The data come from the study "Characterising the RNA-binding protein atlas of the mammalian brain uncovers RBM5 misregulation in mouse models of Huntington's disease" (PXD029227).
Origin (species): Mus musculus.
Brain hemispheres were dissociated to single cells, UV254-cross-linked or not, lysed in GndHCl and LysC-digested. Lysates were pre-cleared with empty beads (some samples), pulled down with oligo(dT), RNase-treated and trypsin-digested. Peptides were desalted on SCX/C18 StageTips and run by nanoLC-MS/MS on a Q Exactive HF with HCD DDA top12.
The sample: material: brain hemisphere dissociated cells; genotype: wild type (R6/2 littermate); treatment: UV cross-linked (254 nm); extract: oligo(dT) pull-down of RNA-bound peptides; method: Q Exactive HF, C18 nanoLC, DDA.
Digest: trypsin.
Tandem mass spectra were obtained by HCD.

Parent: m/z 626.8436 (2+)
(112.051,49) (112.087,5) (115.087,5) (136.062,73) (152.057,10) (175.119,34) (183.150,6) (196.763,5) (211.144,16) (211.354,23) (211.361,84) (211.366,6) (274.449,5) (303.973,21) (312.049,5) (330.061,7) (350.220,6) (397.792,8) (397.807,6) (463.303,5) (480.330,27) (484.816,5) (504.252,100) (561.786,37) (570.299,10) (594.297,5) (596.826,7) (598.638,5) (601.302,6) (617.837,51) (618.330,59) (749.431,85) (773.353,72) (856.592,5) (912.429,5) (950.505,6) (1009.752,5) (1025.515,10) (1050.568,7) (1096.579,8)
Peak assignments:
* 112.087 = imm. R-NH3
* 175.119 = y1
* 183.150 = a2
* 211.144 = b2
* 463.303 = b4-NH3
* 480.330 = b4
* 504.252 = y4
* 561.786 = y10-NH3^2+
* 570.299 = y10^2+
* 617.837 = precursor-H2O^2+
* 618.330 = precursor-NH3^2+
* 749.431 = b7
* 773.353 = y7
* 912.429 = y8-NH3
* 950.505 = b9
* 1025.515 = y9-NH3
Putative peptide: LPLRPGDSNQR 0.99
Modifications: none | Elemental formula: C52H89N19O17 | Theoretical neutral mass: 1251.6684 Da | Error: +3.4 ppm | Backbone bonds with an ion: 6 of 10 | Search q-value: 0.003 | Protein: non-specific serine/threonine protein kinase (Lmtk3, A0A3B2WCD2) | Species: Mus musculus | Observed mass: 1251.673 Da